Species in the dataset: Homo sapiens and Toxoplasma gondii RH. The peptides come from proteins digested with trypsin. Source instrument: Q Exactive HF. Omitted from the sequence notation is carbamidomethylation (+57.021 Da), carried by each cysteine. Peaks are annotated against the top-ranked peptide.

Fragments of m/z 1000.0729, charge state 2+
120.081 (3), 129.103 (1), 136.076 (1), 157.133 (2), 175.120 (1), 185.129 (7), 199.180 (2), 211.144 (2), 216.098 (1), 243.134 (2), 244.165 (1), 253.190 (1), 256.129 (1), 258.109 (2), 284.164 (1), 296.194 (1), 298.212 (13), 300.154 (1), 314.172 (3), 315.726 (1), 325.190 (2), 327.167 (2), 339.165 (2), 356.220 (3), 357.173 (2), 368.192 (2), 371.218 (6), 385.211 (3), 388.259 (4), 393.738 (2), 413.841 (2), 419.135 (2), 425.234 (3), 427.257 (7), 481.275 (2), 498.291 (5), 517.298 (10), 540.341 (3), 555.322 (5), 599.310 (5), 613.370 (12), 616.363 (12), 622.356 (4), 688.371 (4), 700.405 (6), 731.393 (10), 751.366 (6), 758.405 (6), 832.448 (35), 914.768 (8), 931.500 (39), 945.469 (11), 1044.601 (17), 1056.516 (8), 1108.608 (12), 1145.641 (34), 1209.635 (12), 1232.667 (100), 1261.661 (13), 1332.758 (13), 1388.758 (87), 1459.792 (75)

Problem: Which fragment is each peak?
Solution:
y3 +QLK 388.259
y4 +E 517.298
y5 +V 616.363
y6 +D 731.393
y7 +T 832.448
y8 +V 931.500
y9 +L 1044.601
y10 +T 1145.641
y11 +S 1232.667
y13 +GV 1388.758
y14 +A 1459.792
b2 +AI 185.129
b3 +L 298.212
b5 +LE 540.341
y1-H2O 129.103
a2 157.133
LE internal 243.134
EQ internal 258.109
LEA internal 314.172
LLE internal 356.220
LLEA internal 427.257

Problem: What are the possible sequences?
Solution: AILLEAGVSTLVTDVEQLK
Estimated probability: 95%

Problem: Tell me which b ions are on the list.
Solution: b2, b3 and b5.

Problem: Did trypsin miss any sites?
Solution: None were missed.

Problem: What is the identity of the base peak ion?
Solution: The ion y11 gives the peak at m/z 1232.667; it corresponds to the last 11 residues (STLVTDVEQLK), charge 1+.